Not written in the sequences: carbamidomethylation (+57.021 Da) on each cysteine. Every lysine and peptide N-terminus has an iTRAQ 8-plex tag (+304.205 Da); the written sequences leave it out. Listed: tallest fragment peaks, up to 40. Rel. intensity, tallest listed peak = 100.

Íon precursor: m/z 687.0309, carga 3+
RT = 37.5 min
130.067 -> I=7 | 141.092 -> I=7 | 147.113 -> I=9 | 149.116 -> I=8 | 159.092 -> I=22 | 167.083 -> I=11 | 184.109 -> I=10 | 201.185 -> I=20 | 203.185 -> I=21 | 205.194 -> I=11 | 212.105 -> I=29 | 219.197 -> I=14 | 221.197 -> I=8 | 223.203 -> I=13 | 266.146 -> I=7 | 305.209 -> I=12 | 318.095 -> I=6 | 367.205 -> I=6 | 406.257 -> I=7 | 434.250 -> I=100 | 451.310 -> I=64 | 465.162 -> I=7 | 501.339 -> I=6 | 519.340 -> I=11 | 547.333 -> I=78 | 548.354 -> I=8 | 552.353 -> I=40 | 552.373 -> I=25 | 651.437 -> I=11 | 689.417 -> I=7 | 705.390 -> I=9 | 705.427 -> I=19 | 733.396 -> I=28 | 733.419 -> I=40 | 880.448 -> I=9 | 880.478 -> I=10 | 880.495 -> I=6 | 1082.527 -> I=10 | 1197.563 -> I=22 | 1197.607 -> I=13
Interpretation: ELWFSDDPNVTK
Reliability: 0.99
Alternative assignments: none
Calculated monoisotopic mass: 2058.0883 Da | Share of listed intensity explained: 57% | Bond coverage: 9 of 11 | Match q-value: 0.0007 | Stretches of unproven order: S5-D6, P8-N9
Peak assignments: b1 (434.25); b2 (547.33); y1 (451.31); b3 (733.42); y2 (552.37); b7 (1197.56); imm W (159.09); a3 (705.43); cleaved tag (305.21); y3 (651.44); a2 (519.34); b6 (1082.53); a1 (406.26); b4 (880.50)

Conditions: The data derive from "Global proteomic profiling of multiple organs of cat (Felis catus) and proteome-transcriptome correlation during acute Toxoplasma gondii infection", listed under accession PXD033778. Sample source (organism): Felis catus. The sample: time: 7 days post-infection. Proteolysis: trypsin. Acquired on TripleTOF 5600.